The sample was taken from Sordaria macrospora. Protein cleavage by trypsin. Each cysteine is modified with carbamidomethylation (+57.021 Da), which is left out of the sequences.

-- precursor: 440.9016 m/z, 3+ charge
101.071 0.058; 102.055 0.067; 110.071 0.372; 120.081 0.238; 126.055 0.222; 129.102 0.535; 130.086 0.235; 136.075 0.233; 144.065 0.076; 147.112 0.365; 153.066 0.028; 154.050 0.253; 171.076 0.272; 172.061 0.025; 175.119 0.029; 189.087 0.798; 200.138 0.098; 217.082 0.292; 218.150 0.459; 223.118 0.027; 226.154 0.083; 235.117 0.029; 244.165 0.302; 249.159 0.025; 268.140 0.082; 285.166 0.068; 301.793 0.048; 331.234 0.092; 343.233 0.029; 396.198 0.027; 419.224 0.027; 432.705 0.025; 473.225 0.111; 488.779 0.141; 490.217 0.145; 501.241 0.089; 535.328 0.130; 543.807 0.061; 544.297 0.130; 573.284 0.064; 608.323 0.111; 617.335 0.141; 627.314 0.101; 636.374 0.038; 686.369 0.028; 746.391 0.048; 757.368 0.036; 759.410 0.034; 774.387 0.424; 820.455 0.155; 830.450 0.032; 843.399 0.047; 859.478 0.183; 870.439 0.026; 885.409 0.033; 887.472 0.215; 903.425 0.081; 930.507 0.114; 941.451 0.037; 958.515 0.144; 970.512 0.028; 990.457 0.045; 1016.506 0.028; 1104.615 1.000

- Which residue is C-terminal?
  It is lysine (K).

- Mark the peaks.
  y(1)	147.112
y(2)	218.150
y(3)	331.234
y(5)	535.328
y(6)	636.374
y(8)	820.455
y(9)^2+	488.779
y(10)	1104.615
y(11)^2+	617.335
b(2)	217.082
b(4)	501.241
b(8)	843.399
b(9)	990.457
y(1)-H2O	129.102
y(1)-NH3	130.086
y(2)-H2O	200.138
y(10)-H2O^2+	543.807
y(10)-NH3^2+	544.297
y(11)-H2O^2+	608.323
a(2)	189.087
internal QR	285.166
immonium Q	101.071
immonium E	102.055
immonium F	120.081

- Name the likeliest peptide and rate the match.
  * SEQRPSTGFIAK - near certain, 99%